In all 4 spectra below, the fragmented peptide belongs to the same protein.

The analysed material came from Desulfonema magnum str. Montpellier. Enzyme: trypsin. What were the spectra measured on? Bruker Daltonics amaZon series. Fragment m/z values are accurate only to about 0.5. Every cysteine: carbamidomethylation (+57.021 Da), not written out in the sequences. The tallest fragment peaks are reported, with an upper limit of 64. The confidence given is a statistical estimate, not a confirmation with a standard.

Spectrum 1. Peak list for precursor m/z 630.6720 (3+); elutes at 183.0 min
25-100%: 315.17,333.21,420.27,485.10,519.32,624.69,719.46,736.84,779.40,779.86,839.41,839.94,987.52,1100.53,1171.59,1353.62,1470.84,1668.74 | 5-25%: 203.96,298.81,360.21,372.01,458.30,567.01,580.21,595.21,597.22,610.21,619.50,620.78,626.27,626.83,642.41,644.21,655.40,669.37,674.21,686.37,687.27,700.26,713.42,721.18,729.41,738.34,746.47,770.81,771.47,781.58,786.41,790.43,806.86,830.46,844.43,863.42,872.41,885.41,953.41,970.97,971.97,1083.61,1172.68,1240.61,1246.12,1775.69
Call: LVDASDVESAIASLVSEGK
Probability: 0.99
What each peak is: 315.17 is y3-H2O, 333.21 is y3, 360.21 is y7^2+, 420.27 is y4, 458.30 is a5, 519.32 is y5, 620.78 is b13-H2O^2+, 624.69 is prec-H2O^3+, 686.37 is b14^2+, 700.26 is b7, 719.46 is y7, 746.47 is y15^2+, 779.40 is b16^2+, 790.43 is y8, 830.46 is y17-H2O^2+, 839.41 is y17^2+, 863.42 is b18-H2O^2+, 872.41 is b18^2+, 987.52 is b10, 1100.53 is b11, 1171.59 is b12, 1240.61 is b13-H2O, 1470.84 is b15

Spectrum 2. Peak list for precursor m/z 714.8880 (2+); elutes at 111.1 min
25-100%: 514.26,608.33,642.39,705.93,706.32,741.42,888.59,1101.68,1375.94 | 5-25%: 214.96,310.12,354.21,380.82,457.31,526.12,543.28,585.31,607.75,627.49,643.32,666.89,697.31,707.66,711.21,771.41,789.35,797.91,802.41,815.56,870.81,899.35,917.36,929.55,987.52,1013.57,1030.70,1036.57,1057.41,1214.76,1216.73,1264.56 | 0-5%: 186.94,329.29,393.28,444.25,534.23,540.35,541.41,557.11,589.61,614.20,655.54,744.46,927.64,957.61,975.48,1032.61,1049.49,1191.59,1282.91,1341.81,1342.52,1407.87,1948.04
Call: TILATNTSSFFVK
Probability: 0.99
What each peak is: 214.96 is b2, 310.12 is b3-H2O, 393.28 is y3, 540.35 is y4, 607.75 is y11^2+, 614.20 is b6, 627.49 is y5, 655.54 is y12-H2O^2+, 697.31 is b7-H2O or y6-NH3, 706.32 is prec-H2O^2+, 802.41 is b8, 815.56 is y7, 929.55 is y8, 1013.57 is y9-NH3, 1030.70 is y9, 1036.57 is b10, 1101.68 is y10, 1214.76 is y11, 1264.56 is b12-H2O, 1282.91 is b12

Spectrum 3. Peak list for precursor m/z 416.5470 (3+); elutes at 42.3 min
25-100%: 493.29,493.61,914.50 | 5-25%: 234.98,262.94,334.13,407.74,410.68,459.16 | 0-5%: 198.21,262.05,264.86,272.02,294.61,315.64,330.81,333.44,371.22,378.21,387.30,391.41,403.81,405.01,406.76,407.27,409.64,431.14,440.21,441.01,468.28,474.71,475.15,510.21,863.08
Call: DFAGQVSRPDR
Probability: 0.99
What each peak is: 234.98 is a2, 262.94 is b2, 315.64 is y5^2+, 334.13 is b3, 410.68 is prec-H2O^3+, 431.14 is b8^2+, 493.29 is y9^2+, 914.50 is y8

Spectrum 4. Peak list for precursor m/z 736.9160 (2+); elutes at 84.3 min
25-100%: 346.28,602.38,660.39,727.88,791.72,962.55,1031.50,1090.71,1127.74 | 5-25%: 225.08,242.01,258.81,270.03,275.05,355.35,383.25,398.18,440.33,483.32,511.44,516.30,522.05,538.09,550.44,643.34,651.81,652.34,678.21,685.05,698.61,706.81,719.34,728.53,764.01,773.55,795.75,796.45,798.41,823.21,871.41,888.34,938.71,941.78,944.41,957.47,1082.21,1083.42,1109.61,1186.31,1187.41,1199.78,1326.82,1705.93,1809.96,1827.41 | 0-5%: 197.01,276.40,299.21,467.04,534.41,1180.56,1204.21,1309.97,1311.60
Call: IGVIGAGNMGSGIAQK
Probability: 0.99
What each peak is: 270.03 is b3, 275.05 is y2, 346.28 is y3, 355.35 is a4, 383.25 is b4, 440.33 is b5, 483.32 is a6, 511.44 is b6, 516.30 is y5, 550.44 is b7-H2O, 602.38 is y13^2+, 651.81 is y14^2+, 660.39 is y7, 727.88 is prec-H2O^2+, 773.55 is y8-H2O, 791.72 is y8, 796.45 is b9-NH3, 888.34 is y9-NH3, 944.41 is y10-H2O, 957.47 is b11, 962.55 is y10, 1090.71 is y12, 1109.61 is b13-H2O, 1127.74 is b13, 1180.56 is b14-H2O, 1326.82 is b15

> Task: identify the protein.
enoyl-CoA hydratase (dnm_055620, A0A975BPW0).

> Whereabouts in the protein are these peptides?
IGVIGAGNMGSGIAQK (7-22), TILATNTSSFFVK (113-125), DFAGQVSRPDR (126-136), LVDASDVESAIASLVSEGK (552-570).

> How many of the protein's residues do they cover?
Coverage = 59/679 residues = 9%.